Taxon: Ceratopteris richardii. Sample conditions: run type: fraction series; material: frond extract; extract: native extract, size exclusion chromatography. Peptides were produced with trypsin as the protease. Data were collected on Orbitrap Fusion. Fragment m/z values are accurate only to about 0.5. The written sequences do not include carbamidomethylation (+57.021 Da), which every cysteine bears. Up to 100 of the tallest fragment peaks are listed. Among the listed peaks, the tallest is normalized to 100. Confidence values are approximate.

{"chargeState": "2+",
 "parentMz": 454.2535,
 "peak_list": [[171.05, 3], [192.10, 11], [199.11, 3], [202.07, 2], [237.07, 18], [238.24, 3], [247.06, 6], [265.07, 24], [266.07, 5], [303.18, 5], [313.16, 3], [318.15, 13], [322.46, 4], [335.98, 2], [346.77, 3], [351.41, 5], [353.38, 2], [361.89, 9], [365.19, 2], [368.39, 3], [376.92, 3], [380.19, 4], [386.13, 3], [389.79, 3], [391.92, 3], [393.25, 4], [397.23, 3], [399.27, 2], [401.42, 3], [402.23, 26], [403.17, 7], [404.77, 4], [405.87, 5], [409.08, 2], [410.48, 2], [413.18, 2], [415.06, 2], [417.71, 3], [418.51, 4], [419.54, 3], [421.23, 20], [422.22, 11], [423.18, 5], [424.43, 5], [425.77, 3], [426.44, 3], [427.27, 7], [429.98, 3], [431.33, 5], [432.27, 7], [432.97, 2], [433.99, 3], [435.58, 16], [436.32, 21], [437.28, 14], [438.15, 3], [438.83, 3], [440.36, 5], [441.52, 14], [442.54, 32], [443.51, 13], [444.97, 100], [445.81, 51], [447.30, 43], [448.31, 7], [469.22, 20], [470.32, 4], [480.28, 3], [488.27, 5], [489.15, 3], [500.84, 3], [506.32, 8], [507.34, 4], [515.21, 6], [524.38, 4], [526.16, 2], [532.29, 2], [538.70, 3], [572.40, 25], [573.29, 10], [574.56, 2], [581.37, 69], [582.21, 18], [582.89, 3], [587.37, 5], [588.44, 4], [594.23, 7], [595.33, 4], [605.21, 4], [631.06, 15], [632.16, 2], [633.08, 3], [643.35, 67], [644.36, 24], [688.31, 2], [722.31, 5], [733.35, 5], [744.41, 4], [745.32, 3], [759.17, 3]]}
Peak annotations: 303.18 -> y2 | 402.23 -> y3 | 572.40 -> y5 | 643.35 -> y6 | 744.41 -> y7 | 265.07 -> b2 | 393.25 -> b4 | 506.32 -> b5 | 605.21 -> b6 | 733.35 -> b7 | 247.06 -> b2-H2O | 318.15 -> b3-H2O | 488.27 -> b5-H2O | 237.07 -> a2 | 444.97 -> parent-H2O^2 | 403.17 -> y3 M+1 | 573.29 -> y5 M+1 | 644.36 -> y6 M+1
Suggested sequence: YTAGIVQR (prob. 99%)
PTMs: none; Theoretical neutral mass: 906.4923 Da; Mass error: +0.1 ppm; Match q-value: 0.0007; Protein: NAD(P)H dehydrogenase (quinone) (KP509_23G056500, A0A8T2S0Q5); Organism: Ceratopteris richardii; Order taken from the database: none